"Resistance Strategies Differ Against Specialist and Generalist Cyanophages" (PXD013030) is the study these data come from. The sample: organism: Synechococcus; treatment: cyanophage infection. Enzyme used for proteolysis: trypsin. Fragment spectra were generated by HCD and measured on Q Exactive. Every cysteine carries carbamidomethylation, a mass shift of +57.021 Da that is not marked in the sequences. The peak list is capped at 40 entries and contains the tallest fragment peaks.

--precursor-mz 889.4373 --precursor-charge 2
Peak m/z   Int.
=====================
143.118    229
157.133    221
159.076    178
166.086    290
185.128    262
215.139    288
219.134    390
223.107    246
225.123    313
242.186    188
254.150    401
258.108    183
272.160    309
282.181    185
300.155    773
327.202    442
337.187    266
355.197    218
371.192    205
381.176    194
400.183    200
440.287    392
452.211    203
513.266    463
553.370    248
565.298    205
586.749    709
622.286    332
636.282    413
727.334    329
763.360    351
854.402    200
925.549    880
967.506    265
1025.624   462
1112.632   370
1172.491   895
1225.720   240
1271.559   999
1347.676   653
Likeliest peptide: ELGMPIIMHDFITGGF
P(correct): 80%
Lower-ranked matches: something else, probability 20%
Measured neutral mass: 1776.860 Da
Fragment assignments: 166.086 [y1]; 223.107 [y2]; 381.176 [y4]; 1347.676 [y12]; 300.155 [b3]; 225.123 [b2-H2O]; 215.139 [a2]; 272.160 [a3]